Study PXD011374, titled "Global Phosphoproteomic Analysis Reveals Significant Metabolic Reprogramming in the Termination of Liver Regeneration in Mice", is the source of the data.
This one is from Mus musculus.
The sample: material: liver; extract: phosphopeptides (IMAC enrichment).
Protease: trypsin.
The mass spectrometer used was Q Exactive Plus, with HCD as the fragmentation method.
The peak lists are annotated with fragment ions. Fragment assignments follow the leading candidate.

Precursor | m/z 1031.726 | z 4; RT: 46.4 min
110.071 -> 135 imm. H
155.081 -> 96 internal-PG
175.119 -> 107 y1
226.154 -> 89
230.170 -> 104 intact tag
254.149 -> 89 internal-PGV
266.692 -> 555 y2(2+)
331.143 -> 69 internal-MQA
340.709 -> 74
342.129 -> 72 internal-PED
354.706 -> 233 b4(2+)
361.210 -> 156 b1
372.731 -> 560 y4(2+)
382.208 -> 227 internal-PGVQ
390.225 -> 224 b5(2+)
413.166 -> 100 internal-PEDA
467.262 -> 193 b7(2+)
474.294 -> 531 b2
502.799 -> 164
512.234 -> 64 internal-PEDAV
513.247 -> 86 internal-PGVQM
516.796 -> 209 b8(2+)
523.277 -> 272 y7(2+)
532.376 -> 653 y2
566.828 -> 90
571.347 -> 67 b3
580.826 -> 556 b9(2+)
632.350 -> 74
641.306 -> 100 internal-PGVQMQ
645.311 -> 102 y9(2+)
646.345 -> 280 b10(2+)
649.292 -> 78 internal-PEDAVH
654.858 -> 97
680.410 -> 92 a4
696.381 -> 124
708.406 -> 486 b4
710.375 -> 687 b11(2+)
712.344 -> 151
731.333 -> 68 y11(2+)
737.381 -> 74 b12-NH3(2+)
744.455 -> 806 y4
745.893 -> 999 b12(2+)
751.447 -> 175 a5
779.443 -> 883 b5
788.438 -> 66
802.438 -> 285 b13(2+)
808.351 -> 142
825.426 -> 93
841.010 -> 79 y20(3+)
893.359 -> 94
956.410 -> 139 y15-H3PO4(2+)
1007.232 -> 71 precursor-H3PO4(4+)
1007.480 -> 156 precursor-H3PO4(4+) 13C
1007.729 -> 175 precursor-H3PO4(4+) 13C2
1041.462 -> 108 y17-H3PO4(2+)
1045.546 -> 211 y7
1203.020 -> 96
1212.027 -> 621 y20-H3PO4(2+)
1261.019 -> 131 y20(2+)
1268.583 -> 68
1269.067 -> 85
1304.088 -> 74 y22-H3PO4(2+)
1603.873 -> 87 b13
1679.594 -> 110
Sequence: [TMT6plex]-MLPHAPGVQMQAIPEDAVHEDS[Phospho]GDEDGEDPDK[TMT6plex]R [99%]
PTMs: a TMT 6/10/11-plex tag on the N-terminus, phosphorylation on S22 and a TMT 6/10/11-plex tag on K32
Formula: C164[13C]8H270N45[15N]2O64PS2
Intensity explained: 88%
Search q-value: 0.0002
Source protein: Histone deacetylase 2 (Hdac2, P70288)
Protein's organism: Mus musculus
Neutral mass: 4122.875 Da
Residues the ladder does not order: P6-G7, P14-S22, G23-D24, E25-D26, G27-D29, P30-D31